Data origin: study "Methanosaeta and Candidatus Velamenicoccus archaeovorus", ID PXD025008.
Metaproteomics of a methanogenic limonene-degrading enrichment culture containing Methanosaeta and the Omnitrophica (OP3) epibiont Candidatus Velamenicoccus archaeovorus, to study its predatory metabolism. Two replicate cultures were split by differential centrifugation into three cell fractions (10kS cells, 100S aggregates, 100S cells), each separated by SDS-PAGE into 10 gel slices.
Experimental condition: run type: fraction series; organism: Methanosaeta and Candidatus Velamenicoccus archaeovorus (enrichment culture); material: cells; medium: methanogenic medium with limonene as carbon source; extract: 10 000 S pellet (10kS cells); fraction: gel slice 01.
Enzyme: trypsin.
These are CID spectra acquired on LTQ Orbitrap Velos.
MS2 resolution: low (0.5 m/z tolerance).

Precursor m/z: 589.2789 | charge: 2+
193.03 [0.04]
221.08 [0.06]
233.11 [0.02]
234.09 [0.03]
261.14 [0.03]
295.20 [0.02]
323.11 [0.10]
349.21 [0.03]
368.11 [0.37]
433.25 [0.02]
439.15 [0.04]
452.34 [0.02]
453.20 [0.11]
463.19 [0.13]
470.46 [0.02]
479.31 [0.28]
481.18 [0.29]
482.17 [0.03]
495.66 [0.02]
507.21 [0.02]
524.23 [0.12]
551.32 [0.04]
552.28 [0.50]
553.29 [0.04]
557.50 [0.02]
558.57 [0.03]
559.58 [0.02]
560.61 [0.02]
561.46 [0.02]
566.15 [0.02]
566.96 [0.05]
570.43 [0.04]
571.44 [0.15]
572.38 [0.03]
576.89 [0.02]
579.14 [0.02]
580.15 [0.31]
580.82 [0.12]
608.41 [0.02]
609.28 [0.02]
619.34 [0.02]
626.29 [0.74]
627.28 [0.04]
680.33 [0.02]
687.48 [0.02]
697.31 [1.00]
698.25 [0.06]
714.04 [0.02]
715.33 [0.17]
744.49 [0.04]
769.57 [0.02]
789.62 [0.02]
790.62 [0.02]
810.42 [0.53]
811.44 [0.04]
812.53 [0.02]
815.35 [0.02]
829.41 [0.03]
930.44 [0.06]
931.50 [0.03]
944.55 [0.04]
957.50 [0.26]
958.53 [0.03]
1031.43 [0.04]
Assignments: y6 (697.31), y5 (626.29), y7 (810.42), b5 (552.28), b3 (368.11), prec-18(2+) (580.15), b4 (481.18), y8(2+) (479.31), y8 (957.50), b6 (715.33), y4 or b4-18 (463.19), a5 (524.23), a4 (453.20), b2 (221.08), y6 iso1 (698.25), a2 (193.03), y5 iso1 (627.28), b8 (944.55), b5 iso1 (553.29), b9 (1031.43), y2 (234.09), y3 (349.21), b4 iso1 (482.17), y8 iso1 (958.53), b7 (829.41), y6-17 (680.33), y5-17 (609.28)
Proposed sequence: GYFIAYNDSK
Estimated confidence: very strong, 99%
Molecular formula: C55H76N12O17
Order not shown by the fragments: G1-Y2